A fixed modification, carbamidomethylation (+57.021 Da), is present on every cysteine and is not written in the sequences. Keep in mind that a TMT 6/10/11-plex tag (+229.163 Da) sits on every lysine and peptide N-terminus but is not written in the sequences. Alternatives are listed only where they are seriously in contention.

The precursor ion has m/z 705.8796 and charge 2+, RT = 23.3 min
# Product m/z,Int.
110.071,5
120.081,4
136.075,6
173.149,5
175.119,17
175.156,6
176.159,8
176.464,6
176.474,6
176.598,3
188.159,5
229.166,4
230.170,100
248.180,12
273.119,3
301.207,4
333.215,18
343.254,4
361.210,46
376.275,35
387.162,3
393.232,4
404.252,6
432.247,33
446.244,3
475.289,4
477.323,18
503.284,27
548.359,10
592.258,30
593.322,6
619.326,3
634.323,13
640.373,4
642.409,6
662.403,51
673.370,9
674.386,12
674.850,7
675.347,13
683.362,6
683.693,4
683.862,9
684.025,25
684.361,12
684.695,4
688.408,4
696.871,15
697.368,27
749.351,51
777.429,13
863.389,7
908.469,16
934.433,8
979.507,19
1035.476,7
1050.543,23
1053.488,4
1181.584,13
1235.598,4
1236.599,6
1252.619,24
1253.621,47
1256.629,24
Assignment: MAAMDNATK
How sure: firm
Not ruled out: none found
Mass error: +2.4 ppm
Intensity explained: 59%
Cleavages seen: 8 of 8
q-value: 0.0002
Ions assigned:
230.17: cleaved tag
333.22: a1
361.21: b1
376.28: y1
404.25: a2
432.25: b2
475.29: a3
477.32: y2
503.28: b3
548.36: y3
634.32: b4
662.40: y4
696.87: precursor-H2O++
697.37: precursor-NH3++
749.35: b5
777.43: y5
863.39: b6
908.47: y6
934.43: b7
979.51: y7
1035.48: b8
1050.54: y8

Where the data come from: Source organism: Oceanidesulfovibrio marinus. Sample details: run type: fraction series; strain: CS1; material: cells. Digest: trypsin. MS instrument: Q Exactive Plus | fragmentation: HCD.